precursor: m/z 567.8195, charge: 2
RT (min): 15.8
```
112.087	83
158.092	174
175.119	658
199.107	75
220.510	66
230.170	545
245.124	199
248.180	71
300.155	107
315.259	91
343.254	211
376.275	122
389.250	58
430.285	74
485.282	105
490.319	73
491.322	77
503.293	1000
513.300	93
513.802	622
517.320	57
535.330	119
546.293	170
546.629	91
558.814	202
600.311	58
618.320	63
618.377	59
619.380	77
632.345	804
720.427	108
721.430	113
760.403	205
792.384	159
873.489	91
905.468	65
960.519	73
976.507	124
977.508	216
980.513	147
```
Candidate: [+229.1629]-LSSN[+0.9840]QISR (99%)
PTMs: a TMT 6/10/11-plex tag on the N-terminus and deamidation on N4; Calculated monoisotopic mass: 1133.6243 Da; Bonds covered: 7 of 7; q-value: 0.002; Protein: Diguanylate phosphodiesterase (DQK91_01710, A0A6P1ZLJ6); Location: 237-244; Species: Oceanidesulfovibrio marinus; Order taken from the database: none
Assigned peaks: 112.087 [immonium R-NH3], 158.092 [y1-NH3], 175.119 [y1], 230.170 [whole tag], 245.124 [y2-NH3], 315.259 [a1], 343.254 [b1], 430.285 [b2], 485.282 [y4-H2O], 503.293 [y4], 517.320 [b3], 558.814 [p-H2O²⁺], 600.311 [y5-H2O], 618.320 [y5], 632.345 [b4], 760.403 [b5], 792.384 [y7], 873.489 [b6], 960.519 [b7]

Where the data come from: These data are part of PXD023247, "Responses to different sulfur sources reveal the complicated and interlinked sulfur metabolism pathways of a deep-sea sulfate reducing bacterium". Species: Oceanidesulfovibrio marinus. Peptides were generated by digestion with trypsin. Mass spectrometer Q Exactive Plus, fragmentation HCD.